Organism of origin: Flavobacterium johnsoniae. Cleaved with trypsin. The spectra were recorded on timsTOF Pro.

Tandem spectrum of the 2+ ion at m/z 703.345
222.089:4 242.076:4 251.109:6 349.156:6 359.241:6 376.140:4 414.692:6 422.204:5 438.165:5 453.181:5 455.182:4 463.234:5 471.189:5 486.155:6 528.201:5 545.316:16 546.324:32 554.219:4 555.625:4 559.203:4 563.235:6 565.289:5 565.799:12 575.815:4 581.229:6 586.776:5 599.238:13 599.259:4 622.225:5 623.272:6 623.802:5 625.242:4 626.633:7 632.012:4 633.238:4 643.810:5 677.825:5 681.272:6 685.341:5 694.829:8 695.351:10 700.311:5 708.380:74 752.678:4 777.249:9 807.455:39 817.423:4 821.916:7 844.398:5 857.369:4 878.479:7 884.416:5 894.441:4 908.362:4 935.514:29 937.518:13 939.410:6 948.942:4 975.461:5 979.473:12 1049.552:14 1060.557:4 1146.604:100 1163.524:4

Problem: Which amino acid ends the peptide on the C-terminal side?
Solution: R (arginine).

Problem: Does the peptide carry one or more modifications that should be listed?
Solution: None.

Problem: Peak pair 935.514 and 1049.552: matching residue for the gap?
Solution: Gap 114.038: asparagine (N), residue mass 114.043.

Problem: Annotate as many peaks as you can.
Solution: y10 at 1146.604, y5 at 708.380, y6 at 807.455, y8 at 935.514, y4 at 545.316, y9 at 1049.552, b7 at 599.238, p-NH3²⁺ at 694.829, y7 at 878.479, y3 at 359.241, b7-H2O at 581.229, b8-NH3 at 681.272, b5-H2O at 453.181, b6 at 528.201, y10-NH3²⁺ at 565.289, int. YWL at 463.234, b5 at 471.189, b3-H2O at 242.076

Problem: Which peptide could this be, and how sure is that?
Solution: GSDPNGAVYWLAR (0.99)

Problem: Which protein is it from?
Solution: Replication-associated recombination protein A (SAMN05444388_103400, A0A1M5LAJ1), residues 253 to 265; the same sequence is also encoded elsewhere (other genes: 1).

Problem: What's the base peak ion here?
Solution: The peak at m/z 1146.604 is the ion y10, which here means the last 10 residues (PNGAVYWLAR), charge 1+.

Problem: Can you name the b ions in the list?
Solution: b5, b6 and b7.